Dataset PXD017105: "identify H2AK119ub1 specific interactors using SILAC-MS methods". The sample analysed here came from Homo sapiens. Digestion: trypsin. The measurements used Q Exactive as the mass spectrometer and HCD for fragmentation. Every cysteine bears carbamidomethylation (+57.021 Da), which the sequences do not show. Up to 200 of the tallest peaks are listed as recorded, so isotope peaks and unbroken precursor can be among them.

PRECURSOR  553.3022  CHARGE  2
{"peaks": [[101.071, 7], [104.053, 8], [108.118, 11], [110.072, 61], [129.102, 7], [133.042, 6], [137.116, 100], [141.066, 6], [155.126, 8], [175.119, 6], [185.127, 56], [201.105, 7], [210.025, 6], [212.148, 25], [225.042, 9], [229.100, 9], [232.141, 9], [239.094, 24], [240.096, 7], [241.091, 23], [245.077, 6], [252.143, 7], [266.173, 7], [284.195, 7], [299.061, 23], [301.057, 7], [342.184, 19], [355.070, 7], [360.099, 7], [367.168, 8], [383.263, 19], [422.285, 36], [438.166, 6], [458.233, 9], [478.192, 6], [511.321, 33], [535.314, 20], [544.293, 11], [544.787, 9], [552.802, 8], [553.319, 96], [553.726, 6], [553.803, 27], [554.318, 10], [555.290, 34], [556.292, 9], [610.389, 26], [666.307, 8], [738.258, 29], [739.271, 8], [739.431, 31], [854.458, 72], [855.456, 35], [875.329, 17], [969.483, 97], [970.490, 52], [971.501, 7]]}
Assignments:
y1 185.13
y2 284.20
y3 383.26
y4 511.32
y5 610.39
y6 739.43
y7 854.46
y8 969.48
b2 252.14
b3 367.17
precursor-H2O^2 544.29
precursor-NH3^2 544.79
immonium Q 101.07
y7 13C 855.46
y8 13C 970.49
y8 13C2 971.50
Shortlist:
#1 K[+8.0142]DDEVQVVR[+10.0083] 0.99
Calculated mass: 1104.5894 Da | Intensity explained: 39% | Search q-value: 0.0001